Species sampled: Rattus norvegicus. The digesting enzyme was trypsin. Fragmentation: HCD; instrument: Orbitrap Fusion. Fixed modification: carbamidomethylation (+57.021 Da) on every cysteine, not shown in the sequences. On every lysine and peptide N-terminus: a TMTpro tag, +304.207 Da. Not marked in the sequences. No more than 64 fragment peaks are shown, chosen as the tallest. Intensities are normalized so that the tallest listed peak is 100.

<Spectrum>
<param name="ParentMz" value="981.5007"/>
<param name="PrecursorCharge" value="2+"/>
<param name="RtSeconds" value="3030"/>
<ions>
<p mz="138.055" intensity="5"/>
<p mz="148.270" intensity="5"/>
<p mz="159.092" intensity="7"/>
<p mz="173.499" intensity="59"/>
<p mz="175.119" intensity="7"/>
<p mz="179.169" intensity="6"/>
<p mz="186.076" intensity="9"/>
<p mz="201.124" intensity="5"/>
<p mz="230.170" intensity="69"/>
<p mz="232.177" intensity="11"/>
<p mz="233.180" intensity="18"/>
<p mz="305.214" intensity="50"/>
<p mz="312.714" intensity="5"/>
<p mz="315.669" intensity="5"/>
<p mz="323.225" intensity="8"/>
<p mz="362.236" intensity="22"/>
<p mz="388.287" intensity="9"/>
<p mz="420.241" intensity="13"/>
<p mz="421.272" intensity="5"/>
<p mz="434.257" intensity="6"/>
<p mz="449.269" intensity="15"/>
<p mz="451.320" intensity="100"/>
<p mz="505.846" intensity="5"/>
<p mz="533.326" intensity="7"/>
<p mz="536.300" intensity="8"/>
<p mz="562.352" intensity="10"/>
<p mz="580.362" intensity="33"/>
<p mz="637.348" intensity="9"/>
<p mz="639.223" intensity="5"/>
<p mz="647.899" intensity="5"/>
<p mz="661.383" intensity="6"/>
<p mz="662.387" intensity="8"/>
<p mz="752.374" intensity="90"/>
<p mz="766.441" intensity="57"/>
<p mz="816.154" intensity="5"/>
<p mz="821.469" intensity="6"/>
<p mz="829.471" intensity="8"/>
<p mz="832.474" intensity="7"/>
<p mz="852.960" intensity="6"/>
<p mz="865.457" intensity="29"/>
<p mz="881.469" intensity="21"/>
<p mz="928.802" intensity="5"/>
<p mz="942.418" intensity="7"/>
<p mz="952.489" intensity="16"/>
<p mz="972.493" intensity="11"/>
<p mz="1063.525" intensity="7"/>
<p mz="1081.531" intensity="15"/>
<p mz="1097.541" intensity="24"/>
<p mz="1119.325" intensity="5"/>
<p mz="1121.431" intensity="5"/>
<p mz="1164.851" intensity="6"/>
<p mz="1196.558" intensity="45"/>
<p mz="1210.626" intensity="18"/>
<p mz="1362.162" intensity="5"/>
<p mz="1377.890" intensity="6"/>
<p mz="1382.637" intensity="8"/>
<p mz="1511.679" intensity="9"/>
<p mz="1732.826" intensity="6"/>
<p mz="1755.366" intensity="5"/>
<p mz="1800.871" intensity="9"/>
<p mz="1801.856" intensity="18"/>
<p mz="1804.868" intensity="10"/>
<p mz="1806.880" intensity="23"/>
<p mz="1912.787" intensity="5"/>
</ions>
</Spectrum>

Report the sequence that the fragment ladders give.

The precursor at m/z 981.5007 with charge 2+ has a neutral mass of 1960.987 Da.

Series: y; read from: C-terminus; start: water plus a proton (19.018):
y1 451.320: +432.302 = K(+304.21)
y2 580.362: +129.042 = E
y3 766.441: +186.079 = W
y4 881.469: +115.028 = D
y6 1097.541: +216.072 = a gap that may be D + T, or E + S (this step gives no order)
y7 1210.626: +113.085 = L/I
MH+ minus the last y ion: 751.37 = an unread stretch

b series, read from the N-terminus, beginning at a proton (1.007):
b1 362.236: +361.229 = G with the terminal +304.21
b2 449.269: +87.033 = S
b3 536.300: +87.031 = S
b4 637.348: +101.048 = T
b5 752.374: +115.026 = D
b6 865.457: +113.083 = L/I
b7 952.489: +87.032 = S
b8 1081.531: +129.042 = E
b9 1196.558: +115.027 = D
b10 1382.637: +186.079 = W
b11 1511.679: +129.042 = E
Going from the last b ion to the whole peptide (MH+ minus water): 432.30 = K(+304.21)

The sequence assigned to this spectrum is GSSTDISEDWEK, and its computed mass is 1960.987 Da. These steps cannot tell L from I.

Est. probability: 0.99
Explained peaks:
451.320: y_1 +K
580.362: y_2 +E
766.441: y_3 +W
881.469: y_4 +D
1097.541: y_6 +SE
1210.626: y_7 +I
362.236: b_1 +G
449.269: b_2 +S
536.300: b_3 +S
637.348: b_4 +T
752.374: b_5 +D
865.457: b_6 +I
952.489: b_7 +S
1081.531: b_8 +E
1196.558: b_9 +D
1382.637: b_10 +W
1511.679: b_11 +E
562.352: y_2-18
1063.525: b_8-18
421.272: a_2
972.493: prec-18^2
201.124: internal IS
159.092: imm. W
305.214: whole tag